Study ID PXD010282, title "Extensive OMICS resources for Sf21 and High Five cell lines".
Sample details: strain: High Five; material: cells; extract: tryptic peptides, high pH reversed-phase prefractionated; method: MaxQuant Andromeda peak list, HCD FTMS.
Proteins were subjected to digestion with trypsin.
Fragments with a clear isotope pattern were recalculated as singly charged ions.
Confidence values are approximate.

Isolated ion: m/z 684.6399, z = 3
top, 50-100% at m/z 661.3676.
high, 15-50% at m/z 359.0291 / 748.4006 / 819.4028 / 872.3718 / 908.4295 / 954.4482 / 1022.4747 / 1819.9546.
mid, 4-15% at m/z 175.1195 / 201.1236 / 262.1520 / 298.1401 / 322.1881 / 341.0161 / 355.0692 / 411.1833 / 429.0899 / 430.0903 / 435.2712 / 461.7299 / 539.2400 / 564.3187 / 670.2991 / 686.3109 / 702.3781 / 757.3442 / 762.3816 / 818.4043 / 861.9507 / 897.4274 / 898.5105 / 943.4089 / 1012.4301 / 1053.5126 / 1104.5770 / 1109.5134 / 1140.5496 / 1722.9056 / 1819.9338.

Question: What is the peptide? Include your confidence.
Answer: {"LC(+57.02)HQFADASNC(+57.02)SPEIFR": "99%"}

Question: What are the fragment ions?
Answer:
m/z 661.3676: y5
m/z 748.4006: y6
m/z 908.4295: y7
m/z 872.3718: b7
m/z 1022.4747: y8
m/z 943.4089: b8
m/z 539.2400: b4
m/z 757.3442: b6
m/z 435.2712: y3
m/z 1109.5134: y9
m/z 686.3109: b5
m/z 564.3187: y4
m/z 322.1881: y2
m/z 175.1195: y1
m/z 1012.4301: b9-H2O
m/z 411.1833: b3

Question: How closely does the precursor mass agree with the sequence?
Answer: m/z (calc) = 684.6403; error = -0.5 ppm.

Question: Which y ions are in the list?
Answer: y1, y2, y3, y4, y5, y6, y7, y8 and y9.

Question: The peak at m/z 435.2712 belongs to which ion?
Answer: m/z 435.2712 corresponds to y3, i.e. the last 3 residues (IFR), charge 1+.

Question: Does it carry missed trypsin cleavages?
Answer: None.